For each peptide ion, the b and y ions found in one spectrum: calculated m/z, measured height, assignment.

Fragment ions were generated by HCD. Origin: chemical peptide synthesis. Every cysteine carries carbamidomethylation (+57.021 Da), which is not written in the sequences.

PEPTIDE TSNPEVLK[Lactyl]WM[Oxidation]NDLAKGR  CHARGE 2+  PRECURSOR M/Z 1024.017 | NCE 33
<peaks>
175.119 | 38 "y1"
189.087 | 6 "b2"
400.183 | 40 "b4"
529.225 | 81 "b5"
628.294 | 58 "b6"
741.378 | 18 "b7"
941.494 | 8 "b8"
1106.541 | 100 "y9"
1306.657 | 74 "y10"
1419.741 | 48 "y11"
1518.810 | 14 "y12"
1647.852 | 12 "y13"
</peaks>

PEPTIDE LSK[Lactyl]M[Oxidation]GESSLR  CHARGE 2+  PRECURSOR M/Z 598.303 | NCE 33
<peaks>
175.119 | 38 "y1"
201.123 | 13 "b2"
288.203 | 6 "y2"
375.235 | 8 "y3"
401.239 | 8 "b3"
462.267 | 24 "y4"
498.245 | 37 "y8 2+"
541.761 | 15 "y9 2+"
591.310 | 10 "y5"
648.331 | 100 "y6"
734.339 | 4 "b6"
795.367 | 74 "y7"
995.483 | 16 "y8"
1082.515 | 20 "y9"
</peaks>

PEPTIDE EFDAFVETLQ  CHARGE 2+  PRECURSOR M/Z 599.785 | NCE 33
<peaks>
147.076 | 100 "y1"
260.160 | 26 "y2"
277.118 | 10 "b2"
361.208 | 4 "y3"
392.145 | 9 "b3"
463.182 | 16 "b4"
490.251 | 3 "y4"
610.251 | 12 "b5"
709.319 | 4 "b6"
</peaks>

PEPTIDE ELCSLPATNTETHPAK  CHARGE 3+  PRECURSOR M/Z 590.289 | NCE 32
<peaks>
147.113 | 61 "y1"
218.150 | 22 "y2"
243.134 | 12 "b2"
277.158 | 2 "y5 2+"
315.203 | 45 "y3"
403.165 | 6 "b3"
452.262 | 8 "y4"
490.197 | 3 "b4"
499.749 | 3 "y9 2+"
535.267 | 18 "y10 2+"
553.309 | 22 "y5"
583.794 | 100 "y11 2+"
603.281 | 8 "b5"
640.336 | 7 "y12 2+"
682.352 | 13 "y6"
683.852 | 1 "y13 2+"
700.333 | 1 "b6"
763.867 | 3 "y14 2+"
776.359 | 4 "b14 2+"
783.400 | 11 "y7"
897.442 | 9 "y8"
998.490 | 19 "y9"
1069.527 | 13 "y10"
1166.580 | 21 "y11"
1216.551 | 1 "b11"
1279.664 | 1 "y12"
</peaks>

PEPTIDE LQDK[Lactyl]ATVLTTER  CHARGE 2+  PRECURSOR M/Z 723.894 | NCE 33
<peaks>
175.119 | 13 "y1"
242.150 | 26 "b2"
304.162 | 3 "y2"
357.177 | 14 "b3"
405.209 | 8 "y3"
506.257 | 21 "y4"
545.809 | 1 "y9 2+"
557.293 | 3 "b4"
603.322 | 1 "y10 2+"
619.341 | 31 "y5"
628.330 | 2 "b5"
667.352 | 1 "y11 2+"
718.409 | 24 "y6"
729.378 | 1 "b6"
819.457 | 59 "y7"
828.446 | 1 "b7"
890.494 | 67 "y8"
1090.610 | 27 "y9"
1205.637 | 100 "y10"
1333.696 | 2 "y11"
</peaks>

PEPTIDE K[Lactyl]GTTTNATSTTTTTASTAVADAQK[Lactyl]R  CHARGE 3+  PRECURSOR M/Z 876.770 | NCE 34
<peaks>
175.119 | 71 "y1"
258.145 | 13 "b2"
359.193 | 9 "b3"
375.235 | 10 "y2"
503.294 | 15 "y3"
574.331 | 75 "y4"
689.358 | 42 "y5"
760.395 | 100 "y6"
859.463 | 86 "y7"
930.500 | 44 "y8"
1031.548 | 15 "y9"
1118.580 | 53 "y10"
1189.617 | 27 "y11"
1290.665 | 35 "y12"
1391.713 | 27 "y13"
1492.760 | 24 "y14"
1593.808 | 20 "y15"
1781.888 | 26 "y17"
</peaks>

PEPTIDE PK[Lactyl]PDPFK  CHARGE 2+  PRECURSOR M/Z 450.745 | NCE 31
<peaks>
147.113 | 54 "y1"
255.632 | 1 "b4 2+"
294.181 | 24 "y2"
298.176 | 89 "b2"
304.158 | 7 "b5 2+"
377.692 | 1 "b6 2+"
391.234 | 100 "y3"
395.229 | 2 "b3"
506.261 | 2 "y4"
510.256 | 41 "b4"
603.314 | 38 "y5"
607.309 | 13 "b5"
754.377 | 5 "b6"
803.430 | 9 "y6"
</peaks>

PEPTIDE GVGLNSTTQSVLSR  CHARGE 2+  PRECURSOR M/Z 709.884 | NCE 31
<peaks>
157.097 | 38 "b2"
175.119 | 100 "y1"
214.119 | 56 "b3"
262.151 | 12 "y2"
327.203 | 12 "b4"
375.235 | 29 "y3"
395.725 | 2 "y7 2+"
441.246 | 4 "b5"
474.303 | 14 "y4"
528.278 | 1 "b6"
561.336 | 30 "y5"
629.325 | 3 "b7"
689.394 | 38 "y6"
730.373 | 1 "b8"
790.442 | 62 "y7"
891.489 | 38 "y8"
978.521 | 53 "y9"
1092.564 | 74 "y10"
1205.648 | 2 "y11"
1262.670 | 10 "y12"
</peaks>

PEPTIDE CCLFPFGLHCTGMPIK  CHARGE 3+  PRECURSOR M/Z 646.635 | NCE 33
<peaks>
147.113 | 38 "y1"
260.197 | 7 "y2"
321.069 | 82 "b2"
357.250 | 52 "y3"
434.153 | 60 "b3"
472.228 | 17 "y8 2+"
488.290 | 3 "y4"
528.770 | 4 "y9 2+"
545.312 | 7 "y5"
557.281 | 15 "y10 2+"
581.221 | 7 "b4"
630.815 | 17 "y11 2+"
646.359 | 15 "y6"
679.341 | 100 "y12 2+"
725.807 | 3 "b12 2+"
752.876 | 40 "y13 2+"
806.390 | 34 "y7"
809.418 | 6 "y14 2+"
943.449 | 37 "y8"
1056.533 | 7 "y9"
1113.554 | 23 "y10"
1260.623 | 18 "y11"
1357.676 | 22 "y12"
</peaks>

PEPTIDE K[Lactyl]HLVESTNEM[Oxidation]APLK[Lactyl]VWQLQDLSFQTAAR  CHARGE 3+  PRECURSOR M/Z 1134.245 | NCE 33
<peaks>
175.119 | 49 "y1"
246.156 | 19 "y2"
317.193 | 9 "y3"
338.182 | 35 "b2"
418.241 | 15 "y4"
451.266 | 37 "b3"
546.299 | 28 "y5"
550.335 | 27 "b4"
555.775 | 15 "b9 2+"
679.377 | 28 "b5"
693.368 | 30 "y6"
780.400 | 94 "y7"
867.457 | 23 "b7"
869.938 | 10 "b14 2+"
893.484 | 71 "y8"
981.500 | 14 "b8"
1008.511 | 79 "y9"
1110.543 | 21 "b9"
1136.569 | 100 "y10"
1249.654 | 77 "y11"
1257.578 | 25 "b10"
1328.615 | 67 "b11"
1361.679 | 15 "y23 2+"
1377.712 | 44 "y12"
1538.752 | 21 "b13"
1563.791 | 91 "y13"
1662.860 | 33 "y14"
1738.868 | 14 "b14"
</peaks>

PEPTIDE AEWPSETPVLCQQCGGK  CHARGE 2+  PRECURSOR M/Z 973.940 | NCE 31
<peaks>
147.113 | 8 "y1"
201.087 | 10 "b2"
204.134 | 2 "y2"
261.156 | 6 "y3"
387.166 | 17 "b3"
421.186 | 17 "y4"
484.219 | 10 "b4"
549.245 | 14 "y5"
571.251 | 1 "b5"
573.773 | 7 "y10 2+"
624.297 | 2 "y11 2+"
677.304 | 11 "y6"
688.818 | 1 "y12 2+"
700.294 | 3 "b6"
732.334 | 1 "y13 2+"
780.861 | 40 "y14 2+"
801.341 | 6 "b7"
837.334 | 29 "y7"
873.901 | 3 "y15 2+"
950.418 | 31 "y8"
1049.487 | 4 "y9"
1110.547 | 1 "b10"
1146.539 | 100 "y10"
1247.587 | 25 "y11"
1376.630 | 11 "y12"
1463.662 | 14 "y13"
1526.694 | 1 "b13"
1560.714 | 24 "y14"
1746.794 | 1 "y15"
</peaks>

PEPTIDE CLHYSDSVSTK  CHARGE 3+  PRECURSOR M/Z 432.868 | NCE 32
<peaks>
147.113 | 68 "y1"
206.094 | 5 "b3 2+"
217.634 | 6 "y4 2+"
248.160 | 39 "y2"
261.150 | 1 "y5 2+"
274.122 | 3 "b2"
287.626 | 1 "b4 2+"
331.142 | 5 "b5 2+"
335.193 | 100 "y3"
362.180 | 24 "y7 2+"
388.655 | 8 "b6 2+"
411.181 | 42 "b3"
434.261 | 18 "y4"
512.241 | 20 "y9 2+"
521.293 | 27 "y5"
525.221 | 1 "b9 2+"
568.783 | 3 "y10 2+"
574.244 | 7 "b4"
636.320 | 13 "y6"
661.276 | 9 "b5"
723.352 | 18 "y7"
776.303 | 12 "b6"
863.335 | 26 "b7"
886.415 | 2 "y8"
962.404 | 3 "b8"
1049.436 | 1 "b9"
</peaks>

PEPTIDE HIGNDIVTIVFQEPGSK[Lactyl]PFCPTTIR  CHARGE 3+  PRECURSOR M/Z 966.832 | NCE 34
<peaks>
175.119 | 100 "y1"
251.150 | 27 "b2"
288.203 | 13 "y2"
294.179 | 12 "y5 2+"
375.201 | 16 "b7 2+"
425.725 | 14 "b8 2+"
537.242 | 23 "b5"
587.351 | 61 "y5"
650.326 | 39 "b6"
749.394 | 43 "b7"
850.442 | 38 "b8"
963.526 | 74 "b9"
1062.594 | 73 "b10"
1076.557 | 13 "b19 2+"
1205.099 | 21 "b21 2+"
1209.663 | 30 "b11"
1337.721 | 25 "b12"
1466.764 | 42 "b13"
</peaks>

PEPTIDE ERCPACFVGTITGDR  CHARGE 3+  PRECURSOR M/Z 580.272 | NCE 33
<peaks>
175.119 | 24 "y1"
272.121 | 1 "b4 2+"
286.151 | 1 "b2"
307.639 | 3 "b5 2+"
347.167 | 10 "y3"
387.655 | 7 "b6 2+"
446.182 | 6 "b3"
448.215 | 36 "y4"
461.189 | 8 "b7 2+"
510.723 | 2 "b8 2+"
561.299 | 15 "y5"
614.271 | 22 "b5"
662.347 | 12 "y6"
719.368 | 100 "y7"
774.302 | 32 "b6"
818.437 | 27 "y8"
921.371 | 33 "b7"
965.505 | 8 "y9"
1020.439 | 5 "b8"
1077.460 | 5 "b9"
1125.536 | 3 "y10"
1178.508 | 2 "b10"
</peaks>